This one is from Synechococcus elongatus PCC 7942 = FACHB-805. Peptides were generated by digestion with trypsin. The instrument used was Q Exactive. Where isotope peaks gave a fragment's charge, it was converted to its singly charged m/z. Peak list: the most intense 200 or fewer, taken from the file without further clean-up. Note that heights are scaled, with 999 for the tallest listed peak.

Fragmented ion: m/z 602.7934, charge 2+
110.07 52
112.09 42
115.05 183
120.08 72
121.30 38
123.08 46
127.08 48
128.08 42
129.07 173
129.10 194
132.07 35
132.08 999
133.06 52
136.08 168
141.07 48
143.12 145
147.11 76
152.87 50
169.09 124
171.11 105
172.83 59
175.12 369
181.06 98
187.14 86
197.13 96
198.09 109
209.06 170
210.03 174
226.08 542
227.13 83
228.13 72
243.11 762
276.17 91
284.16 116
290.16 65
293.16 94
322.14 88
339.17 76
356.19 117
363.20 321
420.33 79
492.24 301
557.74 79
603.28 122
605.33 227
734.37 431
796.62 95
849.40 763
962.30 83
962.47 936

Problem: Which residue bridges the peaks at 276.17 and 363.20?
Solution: The gap amounts to 87.03; the matching residue is serine (S) at residue mass 87.03.

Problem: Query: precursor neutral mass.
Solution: Take the m/z, subtract 1.00728, multiply what remains by 2, and you get 1203.572 Da.

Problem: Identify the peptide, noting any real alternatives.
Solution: NQLDELESTR
P(correct): 99%

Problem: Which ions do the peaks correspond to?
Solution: 112.09 immonium R-NH3 | 175.12 y1 | 226.08 b2-NH3 | 243.11 b2 | 276.17 y2 | 339.17 b3-NH3 | 356.19 b3 | 363.20 y3 | 492.24 y4 | 605.33 y5 | 734.37 y6 | 849.40 y7 | 962.47 y8

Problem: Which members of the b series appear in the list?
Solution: b2 and b3.

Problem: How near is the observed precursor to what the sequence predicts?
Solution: Calc. m/z 602.7938, error -0.7 ppm.

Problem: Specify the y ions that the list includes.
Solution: y1, y2, y3, y4, y5, y6, y7 and y8.

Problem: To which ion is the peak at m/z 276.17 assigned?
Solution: You are looking at y2 at m/z 276.17, which corresponds to the last 2 residues (TR), charge 1+.